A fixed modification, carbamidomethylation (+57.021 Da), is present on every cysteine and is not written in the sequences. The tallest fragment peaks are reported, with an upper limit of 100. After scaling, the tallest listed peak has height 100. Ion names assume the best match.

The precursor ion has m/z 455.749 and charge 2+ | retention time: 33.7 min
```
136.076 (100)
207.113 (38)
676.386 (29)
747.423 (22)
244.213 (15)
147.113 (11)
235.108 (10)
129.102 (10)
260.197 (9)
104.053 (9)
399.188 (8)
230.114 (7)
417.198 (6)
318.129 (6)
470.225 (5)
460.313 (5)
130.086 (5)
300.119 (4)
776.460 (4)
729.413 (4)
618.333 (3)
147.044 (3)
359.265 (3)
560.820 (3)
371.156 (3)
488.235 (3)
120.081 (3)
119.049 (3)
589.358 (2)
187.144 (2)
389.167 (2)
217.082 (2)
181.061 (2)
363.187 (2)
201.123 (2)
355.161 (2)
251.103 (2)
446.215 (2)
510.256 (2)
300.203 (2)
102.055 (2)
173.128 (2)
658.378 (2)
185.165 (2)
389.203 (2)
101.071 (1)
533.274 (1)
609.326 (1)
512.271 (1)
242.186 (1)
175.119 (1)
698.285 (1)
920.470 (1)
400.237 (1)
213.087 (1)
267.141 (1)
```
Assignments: 147.113 = y1 +K; 260.197 = y2 +I; 359.265 = y3 +V; 460.313 = y4 +T; 589.358 = y5 +E; 676.386 = y6 +S; 747.423 = y7 +A; 235.108 = b2 +YA; 129.102 = y1-H2O; 130.086 = y1-NH3; 242.186 = y2-H2O; 658.378 = y6-H2O; 729.413 = y7-H2O; 207.113 = a2; 173.128 = int. TV-CO; 201.123 = int. TV; 217.082 = int. SE; 300.119 = int. SET-H2O; 318.129 = int. SET; 389.167 = int. ASET; 417.198 = int. SETV; 102.055 = Imm-E; 136.076 = Imm-Y
Ranked matches: {"YASETVIK": 0.99}
Chemical formula: C41H67N9O14
Intensity explained: 74%
Bond coverage: 7 of 7
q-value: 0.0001
Precursor neutral mass: 909.483 Da
Order not shown by the fragments: none

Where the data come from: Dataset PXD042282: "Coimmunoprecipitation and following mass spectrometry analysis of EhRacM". The sample material stems from Entamoeba histolytica HM-1:IMSS. Experimental condition: strain: HM-1:IMSS; material: trophozoites; genotype: empty vector (pEhEx-HA mock); treatment: DSP crosslinking; medium: BIS medium; extract: anti-HA co-immunoprecipitation eluate. enzyme=trypsin. Acquisition instrument: Orbitrap Fusion Lumos.